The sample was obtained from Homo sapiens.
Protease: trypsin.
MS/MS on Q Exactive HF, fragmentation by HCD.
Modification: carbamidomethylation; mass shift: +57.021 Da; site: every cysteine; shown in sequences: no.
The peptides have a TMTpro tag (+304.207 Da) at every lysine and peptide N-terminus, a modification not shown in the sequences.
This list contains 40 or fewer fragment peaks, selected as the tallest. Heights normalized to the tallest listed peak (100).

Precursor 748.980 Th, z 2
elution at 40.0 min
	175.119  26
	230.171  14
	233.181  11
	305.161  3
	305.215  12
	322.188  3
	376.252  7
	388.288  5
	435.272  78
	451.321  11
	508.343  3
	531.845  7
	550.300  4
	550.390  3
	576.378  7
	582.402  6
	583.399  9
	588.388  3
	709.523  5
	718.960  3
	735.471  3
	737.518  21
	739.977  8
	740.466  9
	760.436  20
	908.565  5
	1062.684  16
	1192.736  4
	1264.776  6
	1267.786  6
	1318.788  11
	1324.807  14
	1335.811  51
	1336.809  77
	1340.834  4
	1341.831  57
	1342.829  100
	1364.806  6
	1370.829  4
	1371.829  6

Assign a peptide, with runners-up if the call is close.
KPLDLFR
Est. probability: 98%

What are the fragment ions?
175.119 y1 | 322.188 y2 | 435.272 y3 | 550.300 y4 | 760.436 y6 | 737.518 b1 | 1062.684 b4 | 531.845 b4(2+) | 588.388 b5(2+) | 305.161 y2-17 | 709.523 a1 | 739.977 parent-18(2+) | 740.466 parent-17(2+) | 305.215 intact tag